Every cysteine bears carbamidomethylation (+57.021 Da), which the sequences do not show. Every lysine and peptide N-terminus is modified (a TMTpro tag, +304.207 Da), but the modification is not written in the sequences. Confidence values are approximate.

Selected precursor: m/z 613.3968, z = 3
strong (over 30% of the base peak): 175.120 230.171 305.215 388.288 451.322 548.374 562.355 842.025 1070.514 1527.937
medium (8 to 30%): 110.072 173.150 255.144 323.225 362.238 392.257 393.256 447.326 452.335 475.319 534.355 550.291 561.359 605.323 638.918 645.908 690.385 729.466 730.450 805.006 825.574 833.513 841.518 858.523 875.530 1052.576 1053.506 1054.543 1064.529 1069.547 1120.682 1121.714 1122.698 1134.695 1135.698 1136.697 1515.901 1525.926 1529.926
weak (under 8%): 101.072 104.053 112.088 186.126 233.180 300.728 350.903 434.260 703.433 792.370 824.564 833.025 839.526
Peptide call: GLSPAQKPK
Conf.: 99%
Lower-ranked matches: none
PTMs: only the fixed ones
Chemical formula: C65[13C]21H147N15[15N]6O21
Matched intensity: 32%
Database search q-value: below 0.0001
Observed mass: 1837.169 Da
Explained peaks:
y1+: 451.322
y2+: 548.374
y6++: 638.918
b1+: 362.238
b2+: 475.319
b3+: 562.355
b5+: 730.450
b7++: 645.908
a2+: 447.326
a3+: 534.355
internal PAQK: 729.466
imm. Q: 101.072
whole tag: 305.215

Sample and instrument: The sample is from Mus musculus. Sample details: material: medial prefrontal cortex. Cleavage enzyme: trypsin. The experiment used Orbitrap Fusion Lumos as its mass spectrometer.